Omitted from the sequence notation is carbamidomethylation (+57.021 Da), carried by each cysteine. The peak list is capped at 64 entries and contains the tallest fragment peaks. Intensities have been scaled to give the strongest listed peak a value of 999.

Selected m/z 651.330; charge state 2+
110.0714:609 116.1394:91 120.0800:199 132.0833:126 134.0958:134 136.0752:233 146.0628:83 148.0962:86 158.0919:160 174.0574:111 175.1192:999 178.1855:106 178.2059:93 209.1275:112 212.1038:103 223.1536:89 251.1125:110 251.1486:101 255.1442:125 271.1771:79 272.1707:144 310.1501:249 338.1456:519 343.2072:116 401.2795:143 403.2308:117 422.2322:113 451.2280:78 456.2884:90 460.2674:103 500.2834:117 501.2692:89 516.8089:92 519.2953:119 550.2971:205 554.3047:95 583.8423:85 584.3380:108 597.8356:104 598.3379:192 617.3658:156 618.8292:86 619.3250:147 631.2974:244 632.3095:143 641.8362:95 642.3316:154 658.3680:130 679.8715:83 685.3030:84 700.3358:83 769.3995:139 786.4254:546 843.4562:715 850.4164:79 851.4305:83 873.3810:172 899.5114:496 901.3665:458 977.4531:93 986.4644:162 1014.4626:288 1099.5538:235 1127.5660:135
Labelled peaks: 146.0628 a1, 158.0919 y1-NH3, 174.0574 b1, 175.1192 y1, 271.1771 y2-NH3, 401.2795 y3, 422.2322 y7(2+), 500.2834 y8(2+), 617.3658 y5, 642.3316 p-H2O(2+), 685.3030 b5, 843.4562 y7, 873.3810 a7, 901.3665 b7, 986.4644 a8, 1014.4626 b8
Putative IDs:
1. (ac)-MERPESELIR	firm, 99%
Mods: acetylation on the N-terminus
Intensity explained: 34%
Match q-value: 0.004
Protein: Neuroglobin (Ngb, Q9ER97)
Observed mass: 1300.645 Da
Order not shown by the fragments: P4-E5, S6-E7

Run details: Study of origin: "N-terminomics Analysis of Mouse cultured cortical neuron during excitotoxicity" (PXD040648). The sample was taken from Mus musculus. Proteins were cut into peptides with trypsin. The instrument was LTQ Orbitrap, and the fragmentation method was HCD.